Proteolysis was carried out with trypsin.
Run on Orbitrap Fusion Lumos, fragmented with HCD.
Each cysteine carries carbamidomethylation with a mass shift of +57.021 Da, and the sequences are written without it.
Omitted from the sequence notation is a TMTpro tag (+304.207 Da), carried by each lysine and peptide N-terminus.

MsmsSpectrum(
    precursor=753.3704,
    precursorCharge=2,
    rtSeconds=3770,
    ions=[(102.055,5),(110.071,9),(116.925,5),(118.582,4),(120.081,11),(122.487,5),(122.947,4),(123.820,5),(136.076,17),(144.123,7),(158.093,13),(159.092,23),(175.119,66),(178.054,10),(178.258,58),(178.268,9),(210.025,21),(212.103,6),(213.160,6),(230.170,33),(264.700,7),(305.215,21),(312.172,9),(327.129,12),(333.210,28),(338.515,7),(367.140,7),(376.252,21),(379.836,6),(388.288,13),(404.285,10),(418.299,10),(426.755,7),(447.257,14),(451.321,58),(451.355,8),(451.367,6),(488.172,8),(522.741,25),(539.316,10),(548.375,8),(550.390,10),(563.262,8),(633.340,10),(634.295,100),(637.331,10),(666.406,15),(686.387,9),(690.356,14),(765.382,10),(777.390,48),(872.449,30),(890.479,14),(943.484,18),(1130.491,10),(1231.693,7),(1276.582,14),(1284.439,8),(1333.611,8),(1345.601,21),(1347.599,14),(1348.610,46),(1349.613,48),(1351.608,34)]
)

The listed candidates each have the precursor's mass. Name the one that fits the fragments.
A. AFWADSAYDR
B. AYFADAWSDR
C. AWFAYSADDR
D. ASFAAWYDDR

Option B: AYFADAWSDR.

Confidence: 99%
Annotated peaks: 120.08 imm. F, 136.08 imm. Y, 158.09 y1-NH3, 159.09 imm. W, 175.12 y1, 305.22 whole tag, 376.25 b1, 539.32 b2, 563.26 y4, 634.30 y5, 686.39 b3, 872.45 b5, 943.48 b6, 1130.49 y9